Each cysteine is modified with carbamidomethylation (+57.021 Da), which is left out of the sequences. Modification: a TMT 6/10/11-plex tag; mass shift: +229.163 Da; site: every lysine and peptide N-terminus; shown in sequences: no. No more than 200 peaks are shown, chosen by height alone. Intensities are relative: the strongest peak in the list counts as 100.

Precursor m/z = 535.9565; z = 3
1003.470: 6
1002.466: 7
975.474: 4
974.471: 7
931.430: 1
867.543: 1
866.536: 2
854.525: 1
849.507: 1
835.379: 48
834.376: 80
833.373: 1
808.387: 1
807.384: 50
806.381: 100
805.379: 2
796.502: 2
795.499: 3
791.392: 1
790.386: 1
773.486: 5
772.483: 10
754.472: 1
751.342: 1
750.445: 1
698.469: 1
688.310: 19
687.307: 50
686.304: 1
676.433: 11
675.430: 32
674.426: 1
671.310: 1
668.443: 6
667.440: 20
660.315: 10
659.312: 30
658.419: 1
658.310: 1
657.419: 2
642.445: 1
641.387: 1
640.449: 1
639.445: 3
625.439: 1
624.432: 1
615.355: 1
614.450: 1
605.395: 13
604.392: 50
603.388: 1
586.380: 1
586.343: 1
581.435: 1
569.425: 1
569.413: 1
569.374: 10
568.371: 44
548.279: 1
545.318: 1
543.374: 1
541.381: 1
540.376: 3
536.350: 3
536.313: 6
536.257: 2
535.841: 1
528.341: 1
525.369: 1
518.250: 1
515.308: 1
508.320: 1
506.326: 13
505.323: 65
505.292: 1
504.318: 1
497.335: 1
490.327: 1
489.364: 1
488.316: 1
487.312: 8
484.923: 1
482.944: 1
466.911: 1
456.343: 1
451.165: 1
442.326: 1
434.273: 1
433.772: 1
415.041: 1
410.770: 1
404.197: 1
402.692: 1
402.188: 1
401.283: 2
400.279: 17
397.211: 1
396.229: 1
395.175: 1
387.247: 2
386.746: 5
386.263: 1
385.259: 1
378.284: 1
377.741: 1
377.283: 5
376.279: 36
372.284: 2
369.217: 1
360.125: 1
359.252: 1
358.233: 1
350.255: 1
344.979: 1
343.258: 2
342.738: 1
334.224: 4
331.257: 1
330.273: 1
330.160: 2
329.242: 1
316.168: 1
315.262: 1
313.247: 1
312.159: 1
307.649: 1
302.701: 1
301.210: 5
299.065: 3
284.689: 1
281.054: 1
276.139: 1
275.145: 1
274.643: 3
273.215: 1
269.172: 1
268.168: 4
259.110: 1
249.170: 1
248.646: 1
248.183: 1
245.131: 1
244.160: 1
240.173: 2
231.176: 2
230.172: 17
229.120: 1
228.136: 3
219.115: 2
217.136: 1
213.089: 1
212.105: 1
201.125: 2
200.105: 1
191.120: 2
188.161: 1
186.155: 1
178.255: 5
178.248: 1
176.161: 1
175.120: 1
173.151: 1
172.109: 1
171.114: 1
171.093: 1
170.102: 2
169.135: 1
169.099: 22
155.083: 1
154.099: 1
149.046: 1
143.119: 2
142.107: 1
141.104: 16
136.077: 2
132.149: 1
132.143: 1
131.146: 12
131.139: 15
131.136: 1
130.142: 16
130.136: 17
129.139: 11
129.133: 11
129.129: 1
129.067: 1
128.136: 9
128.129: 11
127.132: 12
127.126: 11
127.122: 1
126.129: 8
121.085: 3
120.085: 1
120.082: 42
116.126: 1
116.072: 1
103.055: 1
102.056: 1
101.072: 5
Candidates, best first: unknown
Precursor neutral mass: 1604.848 Da

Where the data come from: The sample derives from Desulfitobacterium hafniense DCB-2. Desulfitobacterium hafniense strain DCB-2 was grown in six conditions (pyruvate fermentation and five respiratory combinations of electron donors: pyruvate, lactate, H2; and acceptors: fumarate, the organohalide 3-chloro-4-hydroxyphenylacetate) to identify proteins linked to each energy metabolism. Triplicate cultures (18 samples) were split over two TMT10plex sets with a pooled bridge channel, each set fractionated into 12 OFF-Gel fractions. Experimental condition: strain: DCB-2; material: cells; extract: OFF-Gel peptide fraction; fraction: 07. Peptides were produced with trypsin as the protease. Acquired on Orbitrap Fusion Lumos with HCD.